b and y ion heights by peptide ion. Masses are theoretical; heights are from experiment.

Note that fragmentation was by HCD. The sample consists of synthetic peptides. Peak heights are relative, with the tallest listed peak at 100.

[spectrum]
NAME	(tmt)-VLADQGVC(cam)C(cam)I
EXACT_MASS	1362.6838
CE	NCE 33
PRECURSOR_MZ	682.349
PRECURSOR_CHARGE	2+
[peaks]
m/z 132.102 intensidad 2 "y(1)"
m/z 292.133 intensidad 58 "y(2)"
m/z 329.239 intensidad 10 "b(1)"
m/z 442.323 intensidad 12 "b(2)"
m/z 452.163 intensidad 46 "y(3)"
m/z 513.360 intensidad 13 "b(3)"
m/z 628.387 intensidad 34 "b(4)"
m/z 756.445 intensidad 25 "b(5)"
m/z 813.467 intensidad 100 "b(6)"
m/z 912.535 intensidad 79 "b(7)"
m/z 1072.566 intensidad 26 "b(8)"
m/z 1232.596 intensidad 2 "b(9)"

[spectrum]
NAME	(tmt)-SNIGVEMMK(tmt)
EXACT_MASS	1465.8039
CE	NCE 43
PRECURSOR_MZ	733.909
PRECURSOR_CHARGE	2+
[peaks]
m/z 317.202 intensidad 45 "b(1)"
m/z 376.276 intensidad 51 "y(1)"
m/z 431.245 intensidad 100 "b(2)"
m/z 507.316 intensidad 27 "y(2)"
m/z 544.329 intensidad 27 "b(3)"
m/z 601.351 intensidad 71 "b(4)"
m/z 638.357 intensidad 27 "y(3)"
m/z 700.419 intensidad 28 "b(5)"
m/z 767.399 intensidad 23 "y(4)"
m/z 829.462 intensidad 44 "b(6)"
m/z 866.468 intensidad 5 "y(5)"
m/z 923.489 intensidad 24 "y(6)"
m/z 960.502 intensidad 12 "b(7)"
m/z 1036.573 intensidad 5 "y(7)"
m/z 1091.543 intensidad 5 "b(8)"

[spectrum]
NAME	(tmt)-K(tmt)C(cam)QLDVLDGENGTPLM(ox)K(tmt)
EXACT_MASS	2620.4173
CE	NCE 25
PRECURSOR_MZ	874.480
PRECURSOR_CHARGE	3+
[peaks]
m/z 367.228 intensidad 4 "y(4)^2"
m/z 376.276 intensidad 3 "y(1)"
m/z 552.318 intensidad 4 "b(5)^2"
m/z 601.852 intensidad 2 "b(6)^2"
m/z 658.394 intensidad 3 "b(7)^2"
m/z 715.908 intensidad 10 "b(8)^2"
m/z 733.448 intensidad 9 "y(4)"
m/z 808.940 intensidad 3 "b(10)^2"
m/z 865.961 intensidad 8 "b(11)^2"
m/z 873.961 intensidad 100 "y(14)^2"
m/z 891.517 intensidad 2 "y(6)"
m/z 894.472 intensidad 2 "b(12)^2"
m/z 944.996 intensidad 10 "b(13)^2"
m/z 1005.560 intensidad 2 "y(7)"
m/z 1123.582 intensidad 1 "b(16)^2"
m/z 1191.624 intensidad 3 "y(9)"
m/z 1306.651 intensidad 1 "y(10)"

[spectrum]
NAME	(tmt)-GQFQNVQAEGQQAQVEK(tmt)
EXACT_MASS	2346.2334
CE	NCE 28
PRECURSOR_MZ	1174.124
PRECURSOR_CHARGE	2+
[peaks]
m/z 376.276 intensidad 100 "y(1)"
m/z 505.318 intensidad 100 "y(2)"
m/z 604.387 intensidad 50 "y(3)"
m/z 690.377 intensidad 50 "b(4)"
m/z 804.420 intensidad 50 "b(5)"
m/z 903.489 intensidad 100 "b(6)"
m/z 1031.547 intensidad 50 "b(7)"
m/z 1116.621 intensidad 100 "y(8)"
m/z 1231.627 intensidad 100 "b(9)"
m/z 1316.701 intensidad 50 "y(10)"
m/z 1444.759 intensidad 50 "y(11)"

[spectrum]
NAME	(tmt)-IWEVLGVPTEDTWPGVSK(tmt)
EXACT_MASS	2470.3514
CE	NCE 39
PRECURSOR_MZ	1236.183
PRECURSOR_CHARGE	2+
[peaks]
m/z 343.254 intensidad 37 "b(1)"
m/z 376.276 intensidad 16 "y(1)"
m/z 463.308 intensidad 26 "y(2)"
m/z 529.334 intensidad 18 "b(2)"
m/z 562.376 intensidad 5 "y(3)"
m/z 619.398 intensidad 4 "y(4)"
m/z 658.376 intensidad 71 "b(3)"
m/z 716.450 intensidad 100 "y(5)"
m/z 757.445 intensidad 44 "b(4)"
m/z 870.529 intensidad 27 "b(5)"
m/z 902.530 intensidad 12 "y(6)"
m/z 927.550 intensidad 62 "b(6)"
m/z 1003.577 intensidad 15 "y(7)"
m/z 1026.619 intensidad 27 "b(7)"
m/z 1118.604 intensidad 5 "y(8)"
m/z 1247.647 intensidad 1 "y(9)"
m/z 1445.747 intensidad 13 "y(11)"
m/z 1601.837 intensidad 2 "y(13)"

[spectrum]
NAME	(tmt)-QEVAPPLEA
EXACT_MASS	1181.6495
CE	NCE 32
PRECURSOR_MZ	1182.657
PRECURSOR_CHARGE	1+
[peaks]
m/z 358.229 intensidad 11 "b(1)"
m/z 429.234 intensidad 8 "y(4)"
m/z 487.271 intensidad 44 "b(2)"
m/z 526.287 intensidad 68 "y(5)"
m/z 586.340 intensidad 63 "b(3)"
m/z 597.324 intensidad 2 "y(6)"
m/z 657.377 intensidad 100 "b(4)"
m/z 754.430 intensidad 8 "b(5)"
m/z 964.567 intensidad 4 "b(7)"
m/z 1093.609 intensidad 5 "b(8)"

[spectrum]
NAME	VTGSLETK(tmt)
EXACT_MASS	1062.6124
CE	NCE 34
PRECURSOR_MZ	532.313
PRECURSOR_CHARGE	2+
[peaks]
m/z 201.123 intensidad 39 "b(2)"
m/z 345.177 intensidad 6 "b(4)"
m/z 376.276 intensidad 37 "y(1)"
m/z 477.323 intensidad 93 "y(2)"
m/z 606.366 intensidad 100 "y(3)"
m/z 719.450 intensidad 31 "y(4)"
m/z 806.482 intensidad 8 "y(5)"
m/z 863.504 intensidad 60 "y(6)"
m/z 964.551 intensidad 12 "y(7)"

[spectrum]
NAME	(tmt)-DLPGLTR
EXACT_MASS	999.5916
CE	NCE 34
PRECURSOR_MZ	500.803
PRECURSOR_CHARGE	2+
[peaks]
m/z 175.119 intensidad 88 "y(1)"
m/z 345.197 intensidad 88 "b(1)"
m/z 458.281 intensidad 62 "b(2)"
m/z 543.325 intensidad 50 "y(5)"
m/z 612.355 intensidad 62 "b(4)"
m/z 656.409 intensidad 100 "y(6)"
m/z 725.440 intensidad 62 "b(5)"
m/z 826.487 intensidad 25 "b(6)"